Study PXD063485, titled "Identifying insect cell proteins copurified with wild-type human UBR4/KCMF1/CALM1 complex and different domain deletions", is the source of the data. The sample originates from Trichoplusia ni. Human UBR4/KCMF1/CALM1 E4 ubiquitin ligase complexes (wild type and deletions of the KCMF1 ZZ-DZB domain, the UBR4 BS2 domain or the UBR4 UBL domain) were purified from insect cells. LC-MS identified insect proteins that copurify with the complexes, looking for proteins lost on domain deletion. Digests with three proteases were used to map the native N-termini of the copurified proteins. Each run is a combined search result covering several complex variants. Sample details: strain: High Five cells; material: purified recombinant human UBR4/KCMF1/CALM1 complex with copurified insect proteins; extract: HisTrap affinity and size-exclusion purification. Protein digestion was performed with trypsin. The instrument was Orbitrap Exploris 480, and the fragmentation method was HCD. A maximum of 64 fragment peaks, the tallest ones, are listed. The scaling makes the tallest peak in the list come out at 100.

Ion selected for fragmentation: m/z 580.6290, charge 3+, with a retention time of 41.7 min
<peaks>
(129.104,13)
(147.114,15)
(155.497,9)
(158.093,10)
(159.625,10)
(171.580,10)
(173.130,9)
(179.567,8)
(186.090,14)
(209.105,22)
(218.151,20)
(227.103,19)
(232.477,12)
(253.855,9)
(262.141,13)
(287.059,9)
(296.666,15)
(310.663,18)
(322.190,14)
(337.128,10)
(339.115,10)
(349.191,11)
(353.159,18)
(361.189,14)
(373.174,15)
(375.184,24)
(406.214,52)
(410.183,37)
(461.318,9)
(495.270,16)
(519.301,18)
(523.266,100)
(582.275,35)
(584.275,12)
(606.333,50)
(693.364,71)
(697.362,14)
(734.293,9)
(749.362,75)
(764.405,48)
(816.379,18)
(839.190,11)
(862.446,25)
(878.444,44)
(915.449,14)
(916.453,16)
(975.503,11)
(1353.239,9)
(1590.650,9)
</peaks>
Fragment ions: 523.266: b5, 749.362: b7, 693.364: y7, 406.214: y4, 606.333: y6, 764.405: y8, 878.444: y9, 410.183: b4, 862.446: b8, 375.184: b7++, 218.151: y2, 227.103: internal PE, 519.301: y5, 353.159: b3, 310.663: b6++, 495.270: a5, 147.114: y1, 186.090: internal NA, 129.104: y1-H2O, 349.191: y3, 158.093: internal NA-CO
Rank 1: TNHGLPELNASSIGMAK (0.99)
Formula: C73H122N22O25S
Calculated monoisotopic mass: 1738.8672 Da
Matched intensity: 66%
Bond coverage: 14 of 16
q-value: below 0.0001
Organism: Trichoplusia ni
Neutral mass: 1738.865 Da
Order not shown by the fragments: T1-H3